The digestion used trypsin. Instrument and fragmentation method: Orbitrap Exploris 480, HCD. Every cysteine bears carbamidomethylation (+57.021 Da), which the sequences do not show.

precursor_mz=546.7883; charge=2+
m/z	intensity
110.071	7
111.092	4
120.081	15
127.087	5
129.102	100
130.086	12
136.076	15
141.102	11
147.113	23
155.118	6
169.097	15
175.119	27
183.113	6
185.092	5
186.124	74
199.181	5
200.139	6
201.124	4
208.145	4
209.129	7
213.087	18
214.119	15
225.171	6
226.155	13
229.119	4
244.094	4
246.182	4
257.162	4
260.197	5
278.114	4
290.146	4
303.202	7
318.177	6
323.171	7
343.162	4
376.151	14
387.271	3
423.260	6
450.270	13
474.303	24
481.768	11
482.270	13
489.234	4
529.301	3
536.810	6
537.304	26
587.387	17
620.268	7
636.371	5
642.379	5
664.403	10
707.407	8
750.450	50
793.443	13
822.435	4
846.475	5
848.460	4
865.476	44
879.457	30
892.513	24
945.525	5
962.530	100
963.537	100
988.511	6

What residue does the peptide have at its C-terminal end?
Lysine [K].

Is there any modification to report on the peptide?
Modifications to report: none.

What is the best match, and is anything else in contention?
1. NVGDAVNYIK [0.99]

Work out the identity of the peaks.
  147.113 y1
  260.197 y2
  423.260 y3
  537.304 y4
  636.371 y5
  707.407 y6
  822.435 y7
  879.457 y8
  214.119 b2
  129.102 y1-H2O
  130.086 y1-NH3
  186.124 a2
  244.094 internal-GDA
  343.162 internal-VGDA
  136.076 imm. Y
Likely co-fragmented peptide: KPDYISLVR (2+), giving y1 175.119, b2 226.155, y3 387.271, y4 474.303, y5 587.387, y6 750.450, y7 865.476, y8 962.530